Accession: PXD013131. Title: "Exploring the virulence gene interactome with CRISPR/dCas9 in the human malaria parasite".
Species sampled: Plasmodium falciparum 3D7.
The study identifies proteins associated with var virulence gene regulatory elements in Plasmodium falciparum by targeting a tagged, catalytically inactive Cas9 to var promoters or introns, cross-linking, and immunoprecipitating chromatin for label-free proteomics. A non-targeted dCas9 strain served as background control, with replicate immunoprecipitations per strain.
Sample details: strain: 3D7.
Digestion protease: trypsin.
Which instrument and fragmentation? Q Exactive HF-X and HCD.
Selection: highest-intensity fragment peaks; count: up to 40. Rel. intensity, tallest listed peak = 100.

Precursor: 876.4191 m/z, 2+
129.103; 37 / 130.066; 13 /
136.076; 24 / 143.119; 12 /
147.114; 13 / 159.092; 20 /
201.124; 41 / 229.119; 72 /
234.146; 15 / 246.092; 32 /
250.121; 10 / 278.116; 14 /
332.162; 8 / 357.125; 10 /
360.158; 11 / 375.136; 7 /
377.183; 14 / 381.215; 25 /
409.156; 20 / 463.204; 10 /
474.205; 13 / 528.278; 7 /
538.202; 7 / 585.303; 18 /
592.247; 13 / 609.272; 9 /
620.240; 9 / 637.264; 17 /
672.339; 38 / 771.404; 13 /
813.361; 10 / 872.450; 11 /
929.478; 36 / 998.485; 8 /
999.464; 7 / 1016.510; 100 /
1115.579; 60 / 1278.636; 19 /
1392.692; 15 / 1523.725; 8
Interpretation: VEMNYVSGTVSGFFSK (0.99)
Modified residues: none
Formula: C79H118N18O25S
Error: +0.0 ppm
Cleavages seen: 14 of 15
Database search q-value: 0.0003
Observed mass: 1750.824 Da
Order taken from the database: V1-E2
Fragment annotation:
- y1-H2O, 129.103
- imm. Y, 136.076
- y1, 147.114
- a2, 201.124
- b2, 229.119
- y2, 234.146
- internal-MN, 246.092
- internal-NY-CO, 250.121
- internal-NY, 278.116
- a3, 332.162
- internal-EMN-H2O, 357.125
- b3, 360.158
- internal-EMN, 375.136
- internal-NYV, 377.183
- y3, 381.215
- internal-MNY, 409.156
- b4, 474.205
- y4, 528.278
- internal-EMNY, 538.202
- y5, 585.303
- a5, 609.272
- b5-NH3, 620.240
- b5, 637.264
- y6, 672.339
- y7, 771.404
- y8, 872.450
- y9, 929.478
- y10-H2O, 998.485
- y10, 1016.510
- y11, 1115.579
- y12, 1278.636
- y13, 1392.692
- y14, 1523.725